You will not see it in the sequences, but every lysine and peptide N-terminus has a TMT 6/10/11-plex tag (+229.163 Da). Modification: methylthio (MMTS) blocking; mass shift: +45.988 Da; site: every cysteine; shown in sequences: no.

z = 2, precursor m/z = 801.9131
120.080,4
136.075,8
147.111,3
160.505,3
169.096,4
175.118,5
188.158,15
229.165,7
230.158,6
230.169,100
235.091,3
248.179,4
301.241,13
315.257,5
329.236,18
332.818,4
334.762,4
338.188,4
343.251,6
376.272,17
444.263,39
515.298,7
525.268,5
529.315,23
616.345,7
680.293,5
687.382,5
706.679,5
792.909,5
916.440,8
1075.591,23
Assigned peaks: 376.272 y1, 525.268 y2, 916.440 y5, 329.236 b1, 444.263 b2, 515.298 b3, 616.345 b4, 687.382 b5, 301.241 a1, 792.909 parent-H2O²⁺, 136.075 immonium Y, 230.169 cleaved tag
Sequences that fit:
- VDATADYICK | near certain
PTMs: only the fixed ones
Chemical formula: C64[13C]8H117N13[15N]2O21S2
Calculated mass: 1601.8199 Da
Share of listed intensity explained: 64%
Measured neutral mass: 1601.812 Da

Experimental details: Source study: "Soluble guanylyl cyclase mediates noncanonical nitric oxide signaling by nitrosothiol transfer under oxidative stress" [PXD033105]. The study covers Mus musculus and Rattus norvegicus. Peptides were generated by digestion with trypsin. Note that the instrument was Q Exactive HF.